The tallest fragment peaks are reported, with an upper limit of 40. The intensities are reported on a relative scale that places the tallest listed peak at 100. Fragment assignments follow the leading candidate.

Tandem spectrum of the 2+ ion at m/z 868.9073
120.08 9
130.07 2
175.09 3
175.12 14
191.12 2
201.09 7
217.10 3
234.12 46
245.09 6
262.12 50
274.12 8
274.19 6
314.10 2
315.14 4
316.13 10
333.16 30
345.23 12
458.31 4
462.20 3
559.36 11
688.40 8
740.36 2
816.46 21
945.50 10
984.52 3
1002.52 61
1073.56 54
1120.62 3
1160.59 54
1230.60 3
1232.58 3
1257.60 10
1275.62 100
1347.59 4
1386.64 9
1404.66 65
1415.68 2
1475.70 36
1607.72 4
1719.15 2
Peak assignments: 120.08 imm(F), 175.12 y(1), 201.09 internal AE, 234.12 a(2), 245.09 b(2)-NH3, 262.12 b(2), 274.19 y(2), 315.14 b(3)-H2O, 316.13 b(3)-NH3, 333.16 b(3), 345.23 y(3), 458.31 y(4), 462.20 b(4), 559.36 y(5), 688.40 y(6), 816.46 y(7), 945.50 y(8), 1002.52 y(9), 1073.56 y(10), 1160.59 y(11), 1257.60 y(12)-H2O, 1275.62 y(12), 1386.64 y(13)-H2O, 1404.66 y(13), 1475.70 y(14)
Top candidate: NFAEN[Deamidated]SAGEQETLAVR [high, 99%]
Mods: deamidation on N5 | Chemical formula: C72H113N21O29 | Mass error: -0.7 ppm | Matched intensity: 93% | Bond coverage: 14 of 15 | Observed mass: 1735.800 Da | Stretches of unproven order: N1-F2

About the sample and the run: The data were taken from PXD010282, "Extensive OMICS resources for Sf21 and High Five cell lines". Species listed for the study: Spodoptera frugiperda and Trichoplusia ni. Conditions of this sample: strain: High Five; material: cells; extract: tryptic peptides, high pH reversed-phase prefractionated; method: MaxQuant Andromeda peak list, HCD FTMS. Peptides were generated by digestion with trypsin. Multiply charged fragments may be listed at their singly charged m/z, since the data were charge-deconvoluted.